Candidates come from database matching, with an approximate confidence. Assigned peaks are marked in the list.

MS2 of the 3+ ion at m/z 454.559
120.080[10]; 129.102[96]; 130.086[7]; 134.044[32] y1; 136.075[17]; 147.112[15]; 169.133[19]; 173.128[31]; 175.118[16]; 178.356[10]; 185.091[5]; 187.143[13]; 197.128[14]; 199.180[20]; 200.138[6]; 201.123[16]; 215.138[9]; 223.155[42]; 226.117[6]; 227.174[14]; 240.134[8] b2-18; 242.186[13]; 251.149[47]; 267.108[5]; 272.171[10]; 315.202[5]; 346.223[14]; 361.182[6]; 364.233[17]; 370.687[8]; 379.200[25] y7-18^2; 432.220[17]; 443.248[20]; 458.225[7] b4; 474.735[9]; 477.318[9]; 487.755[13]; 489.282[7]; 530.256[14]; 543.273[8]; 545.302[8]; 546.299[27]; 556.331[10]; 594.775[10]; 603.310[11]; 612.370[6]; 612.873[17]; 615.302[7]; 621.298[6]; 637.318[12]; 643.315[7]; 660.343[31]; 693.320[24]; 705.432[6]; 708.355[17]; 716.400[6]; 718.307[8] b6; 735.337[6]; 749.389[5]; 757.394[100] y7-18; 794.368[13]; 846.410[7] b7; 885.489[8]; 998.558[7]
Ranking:
* KEAEEMKPVSVD 90%
Mods: none
Molecular formula: C57H96N14O22S
Theoretical neutral mass: 1360.6544 Da
Share of listed intensity explained: 18%
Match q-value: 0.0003
Precursor neutral mass: 1360.655 Da
Apparently also in the isolation window: HLILKPNGSNLR/3 at m/z 454.61, with y1 at 175.118 | b2 at 251.149 | b3 at 364.233 | b4 at 477.318 | y5 at 546.299 | y6 at 660.343 | y8 at 885.489

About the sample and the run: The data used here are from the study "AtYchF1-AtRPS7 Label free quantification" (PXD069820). Biological source: Arabidopsis thaliana. Sample details: material: whole seedlings; time: 11 days old. For digestion, trypsin was used. Fragment spectra were generated by HCD and measured on Orbitrap Fusion Lumos.